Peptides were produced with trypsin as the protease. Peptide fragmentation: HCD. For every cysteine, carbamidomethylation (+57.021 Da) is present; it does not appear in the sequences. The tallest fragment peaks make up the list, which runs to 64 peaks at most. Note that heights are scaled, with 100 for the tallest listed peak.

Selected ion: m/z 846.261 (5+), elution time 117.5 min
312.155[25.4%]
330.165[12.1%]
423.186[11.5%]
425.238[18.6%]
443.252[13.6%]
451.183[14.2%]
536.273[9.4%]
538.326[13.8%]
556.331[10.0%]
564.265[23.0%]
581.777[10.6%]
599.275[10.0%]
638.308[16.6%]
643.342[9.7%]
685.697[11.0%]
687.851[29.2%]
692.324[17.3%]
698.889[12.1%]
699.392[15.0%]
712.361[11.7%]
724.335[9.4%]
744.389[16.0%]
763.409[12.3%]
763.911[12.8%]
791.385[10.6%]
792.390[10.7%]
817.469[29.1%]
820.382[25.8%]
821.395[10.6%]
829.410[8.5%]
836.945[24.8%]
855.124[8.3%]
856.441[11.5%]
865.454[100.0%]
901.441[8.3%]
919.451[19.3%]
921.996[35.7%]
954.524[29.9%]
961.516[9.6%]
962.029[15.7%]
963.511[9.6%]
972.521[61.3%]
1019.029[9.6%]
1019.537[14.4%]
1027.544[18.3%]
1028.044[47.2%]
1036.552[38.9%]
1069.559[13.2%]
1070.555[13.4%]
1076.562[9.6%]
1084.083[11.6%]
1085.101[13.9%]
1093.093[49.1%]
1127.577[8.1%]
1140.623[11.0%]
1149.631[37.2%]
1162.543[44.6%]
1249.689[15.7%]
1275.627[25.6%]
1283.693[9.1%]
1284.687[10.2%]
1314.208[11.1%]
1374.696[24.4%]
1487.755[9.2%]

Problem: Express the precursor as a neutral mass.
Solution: That works out to 4226.269 Da: (m/z − 1.00728) × 5.

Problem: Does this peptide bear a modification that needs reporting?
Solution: None.

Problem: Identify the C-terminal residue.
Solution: K, that is, lysine.

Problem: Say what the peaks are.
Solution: y7 = 817.469, y8 +H = 954.524, y9 +D = 1069.559, y11 +TI = 1283.693, y12++ +L = 698.889, y13++ +E = 763.409, y14++ +F = 836.945, y15++ +G = 865.454, y16++ +L = 921.996, y17++ +T = 972.521, y18++ +Q = 1036.552, y19++ +L = 1093.093, y20++ +I = 1149.631, y22++ +SI = 1249.689, y23++ +E = 1314.208, b4 = 451.183, b5 +L = 564.265, b6 +Q = 692.324, b7 +Q = 820.382, b8 +V = 919.451, b10 +QD = 1162.543, b11 +L = 1275.627, b12 +V = 1374.696, b13 +I = 1487.755, y15-H2O++ = 856.441, y17-H2O++ = 963.511, y18-H2O++ = 1027.544, y18-NH3++ = 1028.044, y19-H2O++ = 1084.083, y20-H2O++ = 1140.623, b8-H2O = 901.441, a4 = 423.186, a5 = 536.273, a7 = 792.390, LES-H2O internal = 312.155, LES internal = 330.165, ILES internal = 443.252, y12++ 13C = 699.392, y13++ 13C = 763.911, y9 13C = 1070.555, y11 13C = 1284.687

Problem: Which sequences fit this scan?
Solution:
- SEAYLQQVQDLVILESIILQTLGFELTIDHPHTHVVK	99%